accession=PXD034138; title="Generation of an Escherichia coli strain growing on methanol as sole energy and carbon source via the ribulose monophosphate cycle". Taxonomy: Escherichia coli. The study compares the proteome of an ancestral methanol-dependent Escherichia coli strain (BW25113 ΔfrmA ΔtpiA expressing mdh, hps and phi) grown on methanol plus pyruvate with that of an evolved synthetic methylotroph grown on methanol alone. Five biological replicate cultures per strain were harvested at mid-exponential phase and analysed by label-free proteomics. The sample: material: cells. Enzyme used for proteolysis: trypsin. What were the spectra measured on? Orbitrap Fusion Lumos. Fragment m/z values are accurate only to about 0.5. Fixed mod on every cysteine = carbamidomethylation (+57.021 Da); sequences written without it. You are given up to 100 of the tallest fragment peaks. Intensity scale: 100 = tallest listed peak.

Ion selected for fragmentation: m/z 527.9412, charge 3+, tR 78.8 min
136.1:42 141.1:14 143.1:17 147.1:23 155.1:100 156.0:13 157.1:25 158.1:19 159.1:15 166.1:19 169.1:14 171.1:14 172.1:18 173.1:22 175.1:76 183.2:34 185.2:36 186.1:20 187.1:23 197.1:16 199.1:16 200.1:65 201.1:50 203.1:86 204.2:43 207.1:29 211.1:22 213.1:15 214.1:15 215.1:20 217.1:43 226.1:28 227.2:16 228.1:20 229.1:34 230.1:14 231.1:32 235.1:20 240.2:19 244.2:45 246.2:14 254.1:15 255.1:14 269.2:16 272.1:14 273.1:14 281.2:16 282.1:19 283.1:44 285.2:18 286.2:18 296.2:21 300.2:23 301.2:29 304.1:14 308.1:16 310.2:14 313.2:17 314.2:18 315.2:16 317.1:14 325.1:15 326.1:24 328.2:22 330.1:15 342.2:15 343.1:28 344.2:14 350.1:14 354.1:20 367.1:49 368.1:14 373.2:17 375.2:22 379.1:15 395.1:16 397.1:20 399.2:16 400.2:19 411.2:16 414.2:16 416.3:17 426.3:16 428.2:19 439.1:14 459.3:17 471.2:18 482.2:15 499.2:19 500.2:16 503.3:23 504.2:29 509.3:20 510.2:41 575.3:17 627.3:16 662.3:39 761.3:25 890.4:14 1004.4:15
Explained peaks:
147.1 → y1 +K
367.1 → y3 +YG
504.2 → y4 +H
575.3 → y5 +A
662.3 → y6 +S
761.3 → y7 +V
1004.4 → y9 +DK
231.1 → b2 +VM
411.2 → b7 2+
350.1 → y3-NH3
213.1 → b2-H2O
203.1 → a2
136.1 → imm(Y)
368.1 → y3 isotope
Matches:
  VMLSFDKVSAHYGK [secure]
Mods: none; Molecular formula: C72H112N18O20S; Explained intensity: 18%; Source protein: High-affinity branched-chain amino acid transport ATP-binding protein LivF (livF, P22731); Protein's organism: Escherichia coli; Observed mass: 1580.802 Da